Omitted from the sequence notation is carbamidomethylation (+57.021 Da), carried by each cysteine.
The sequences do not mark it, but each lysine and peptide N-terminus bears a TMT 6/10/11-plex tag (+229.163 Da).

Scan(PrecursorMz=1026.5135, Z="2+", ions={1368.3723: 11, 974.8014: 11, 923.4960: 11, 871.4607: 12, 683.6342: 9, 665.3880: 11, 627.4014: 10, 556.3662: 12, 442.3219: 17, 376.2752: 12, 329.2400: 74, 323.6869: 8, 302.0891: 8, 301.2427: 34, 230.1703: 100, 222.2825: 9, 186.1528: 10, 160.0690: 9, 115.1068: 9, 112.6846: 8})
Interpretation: VINAEDEEEEGTMK
Confidence in the match: almost certain
Organism: Homo sapiens
Residues whose order the peaks leave open: E5-D6, G11-M13
Fragment annotation: 230.1703 (tag ion), 301.2427 (a1), 329.2400 (b1), 376.2752 (y1), 442.3219 (b2), 556.3662 (b3), 627.4014 (b4), 665.3880 (y4), 871.4607 (b6)

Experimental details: This one is from Homo sapiens. Recorded for this sample: material: lysate mix of HEK293, K-562, HepG2 cells and placenta; method: kinobeads pull-down, TMT labelled. Peptides were produced with trypsin as the protease.